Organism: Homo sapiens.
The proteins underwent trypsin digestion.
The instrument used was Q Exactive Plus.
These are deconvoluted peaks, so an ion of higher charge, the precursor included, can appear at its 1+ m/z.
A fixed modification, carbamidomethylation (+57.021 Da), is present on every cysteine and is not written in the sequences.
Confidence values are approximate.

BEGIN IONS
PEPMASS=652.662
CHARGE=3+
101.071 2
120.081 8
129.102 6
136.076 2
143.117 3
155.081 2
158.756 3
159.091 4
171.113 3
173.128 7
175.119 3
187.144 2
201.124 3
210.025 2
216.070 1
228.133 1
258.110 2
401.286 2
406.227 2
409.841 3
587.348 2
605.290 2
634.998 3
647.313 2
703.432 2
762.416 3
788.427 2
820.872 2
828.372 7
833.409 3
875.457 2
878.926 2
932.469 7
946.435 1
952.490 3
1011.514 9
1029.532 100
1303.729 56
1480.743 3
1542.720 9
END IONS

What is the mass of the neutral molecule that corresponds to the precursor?
1954.964 Da, the result of (m/z minus 1.00728) times 3.

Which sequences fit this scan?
{"AVQEDEVGVPGSNSADLLR": 0.99}

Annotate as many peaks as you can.
1029.53 (y10), 1011.51 (y10-H2O), 828.37 (b8), 932.47 (y9), 175.12 (y1), 143.12 (a2), 171.11 (b2), 155.08 (internal PG), 258.11 (internal QE), 587.35 (y5), 875.46 (y8), 401.29 (y3), 101.07 (Q immonium), 788.43 (y7), 228.13 (internal VQ)

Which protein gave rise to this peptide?
NBAS subunit of NRZ tethering complex (NBAS, A2RRP1), residues 1390 to 1408.

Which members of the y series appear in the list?
y1, y3, y5, y7, y8, y9 and y10.